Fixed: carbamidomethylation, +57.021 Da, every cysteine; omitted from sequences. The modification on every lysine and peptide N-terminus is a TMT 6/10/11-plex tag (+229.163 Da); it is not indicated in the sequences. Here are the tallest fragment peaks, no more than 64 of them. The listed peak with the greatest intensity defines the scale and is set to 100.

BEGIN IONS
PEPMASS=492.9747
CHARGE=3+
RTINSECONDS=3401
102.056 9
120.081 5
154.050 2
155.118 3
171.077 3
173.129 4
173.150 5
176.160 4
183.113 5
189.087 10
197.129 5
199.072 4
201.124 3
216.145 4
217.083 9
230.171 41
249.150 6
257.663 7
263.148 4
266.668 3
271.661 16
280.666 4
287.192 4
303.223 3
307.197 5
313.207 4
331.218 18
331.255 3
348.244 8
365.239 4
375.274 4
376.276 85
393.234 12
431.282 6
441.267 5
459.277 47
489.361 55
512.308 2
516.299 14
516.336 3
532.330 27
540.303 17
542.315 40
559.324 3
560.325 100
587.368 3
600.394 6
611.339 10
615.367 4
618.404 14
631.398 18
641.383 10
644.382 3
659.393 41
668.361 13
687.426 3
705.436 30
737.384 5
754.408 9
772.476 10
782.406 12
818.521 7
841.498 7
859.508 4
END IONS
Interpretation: TQTVLSELK (confident)
Mods: only the fixed ones; Theoretical neutral mass: 1475.8965 Da; Bonds covered: 8 of 8; From protein: Sarcolemmal membrane-associated protein (Slmap, Q3URD3); Protein positions: 774-782; Taxon: Mus musculus; Observed mass: 1475.902 Da
Peak assignments: immonium E at 102.06; TV-CO internal at 173.13; TV-H2O internal at 183.11; SE-CO internal at 189.09; SE-H2O internal at 199.07; TV internal at 201.12; SE internal at 217.08; whole tag at 230.17; a1 at 303.22; b1 at 331.22; y1 at 376.28; a2 at 431.28; b2-H2O at 441.27; b2 at 459.28; y2 at 489.36; a3 at 532.33; b3-H2O at 542.32; b3 at 560.33; y3-H2O at 600.39; y3 at 618.40; a4 at 631.40; b4-H2O at 641.38; b4 at 659.39; y4-H2O at 687.43; y4 at 705.44; b5 at 772.48; y5 at 818.52; b6-H2O at 841.50; b6 at 859.51

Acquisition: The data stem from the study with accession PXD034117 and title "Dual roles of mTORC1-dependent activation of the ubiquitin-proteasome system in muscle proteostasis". The sample is from Mus musculus. Recorded for this sample: material: skeletal muscle. Proteolysis: trypsin. Instrument = Q Exactive HF.